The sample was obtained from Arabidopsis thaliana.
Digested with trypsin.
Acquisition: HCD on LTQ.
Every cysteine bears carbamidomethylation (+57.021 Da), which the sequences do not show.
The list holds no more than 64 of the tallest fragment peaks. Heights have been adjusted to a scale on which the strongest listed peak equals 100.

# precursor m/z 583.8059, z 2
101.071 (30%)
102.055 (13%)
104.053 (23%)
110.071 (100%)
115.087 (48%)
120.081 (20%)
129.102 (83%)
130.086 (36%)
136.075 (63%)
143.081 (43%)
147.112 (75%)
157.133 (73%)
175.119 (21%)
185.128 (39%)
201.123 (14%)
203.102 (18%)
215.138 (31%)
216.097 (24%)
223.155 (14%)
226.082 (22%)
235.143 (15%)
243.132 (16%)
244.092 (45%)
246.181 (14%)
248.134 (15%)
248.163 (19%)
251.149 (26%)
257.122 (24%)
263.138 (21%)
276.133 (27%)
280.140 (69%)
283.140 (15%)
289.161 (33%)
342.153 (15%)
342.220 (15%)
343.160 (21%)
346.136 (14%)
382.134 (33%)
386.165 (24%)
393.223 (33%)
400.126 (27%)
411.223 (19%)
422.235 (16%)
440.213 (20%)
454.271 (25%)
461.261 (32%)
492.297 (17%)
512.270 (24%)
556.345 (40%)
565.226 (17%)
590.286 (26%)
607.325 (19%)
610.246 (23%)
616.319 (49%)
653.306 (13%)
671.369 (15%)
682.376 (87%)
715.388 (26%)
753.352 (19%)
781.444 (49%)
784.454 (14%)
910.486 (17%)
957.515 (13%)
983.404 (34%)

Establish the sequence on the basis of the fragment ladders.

The precursor has m/z 583.8059 and charge 2+, which gives a neutral mass of 1165.597 Da.

y fragments, read from the C-terminus, starting with one water and one proton (19.018):
y1 147.112: +128.094 = K
y2 248.163: +101.051 = T
y3 411.223: +163.060 = Y
y4 512.270: +101.047 = T
y6 682.376: +170.106 = maybe A + V, or G + L/I; order not shown
y7 781.444: +99.068 = V
y8 910.486: +129.042 = E
MH+ exceeds the last y ion by 256.12, corresponding to maybe Q + Q

b series | from N-terminus | start H+ (1.007):
b2 143.081: +142.074 = maybe A + A
b3 257.122: +114.041 = N
b4 386.165: +129.043 = E

So far the sequence reads [142.074]NEV[170.106]TYTK, with masses in place of the unread parts.

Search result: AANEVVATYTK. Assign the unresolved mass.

142.074: AA, 142.074 by calculation
170.106: VA, 170.106 by calculation
Peptide mass: 1165.598 Da (calculated).

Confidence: 0.99
Explained peaks:
* 682.376 = y6+
* 129.102 = y1-H2O+
* 147.112 = y1+
* 136.075 = imm. Y
* 781.444 = y7+
* 115.087 = a2+
* 143.081 = b2+
* 130.086 = y1-NH3+
* 257.122 = b3+
* 386.165 = b4+
* 512.270 = y4+
* 343.160 = NEV internal
* 248.163 = y2+
* 411.223 = y3+
* 910.486 = y8+
* 102.055 = imm. E